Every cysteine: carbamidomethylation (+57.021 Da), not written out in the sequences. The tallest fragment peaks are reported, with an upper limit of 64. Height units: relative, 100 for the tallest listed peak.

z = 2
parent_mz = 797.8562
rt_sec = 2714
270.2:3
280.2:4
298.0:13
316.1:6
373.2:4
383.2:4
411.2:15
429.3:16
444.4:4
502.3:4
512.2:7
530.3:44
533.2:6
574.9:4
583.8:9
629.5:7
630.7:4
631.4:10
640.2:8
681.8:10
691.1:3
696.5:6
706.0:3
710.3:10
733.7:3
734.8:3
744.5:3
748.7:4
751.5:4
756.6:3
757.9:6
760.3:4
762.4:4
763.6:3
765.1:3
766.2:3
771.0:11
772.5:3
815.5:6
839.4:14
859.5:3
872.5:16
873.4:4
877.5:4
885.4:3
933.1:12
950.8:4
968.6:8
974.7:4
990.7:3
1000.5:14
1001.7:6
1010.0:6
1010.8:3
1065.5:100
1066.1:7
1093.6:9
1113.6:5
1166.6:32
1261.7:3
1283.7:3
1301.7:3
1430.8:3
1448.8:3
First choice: (fo)-ADTLTPEECQQFK
Confidence: likely
Could also be: ADT(fo)LTPEECQQFK - unlikely
Positional isomers that this scan does not fully resolve.
Observed mass: 1593.698 Da
What each peak is (top candidate): 298.0 [b3-18] | 316.1 [b3] | 411.2 [b4-18] | 429.3 [b4] | 502.3 [a5] | 512.2 [b5-18] | 530.3 [b5] | 583.8 [y9^2+] | 631.4 [y10-18^2+] | 640.2 [y10^2+] | 681.8 [y11-18^2+] | 691.1 [y11^2+] | 710.3 [y5] | 839.4 [y6] | 885.4 [b8] | 968.6 [y7] | 1065.5 [y8] | 1166.6 [y9] | 1261.7 [y10-18] | 1283.7 [b11-18] | 1301.7 [b11] | 1430.8 [b12-18]

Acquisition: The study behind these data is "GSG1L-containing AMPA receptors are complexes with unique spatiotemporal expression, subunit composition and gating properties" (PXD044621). Material from Rattus norvegicus was analysed. Sample details: material: brain membranes; extract: affinity purified protein complexes, in-gel tryptic digest. Digestion protease: trypsin. Source instrument: LTQ Orbitrap Elite. MS2 resolution: low (0.5 m/z tolerance).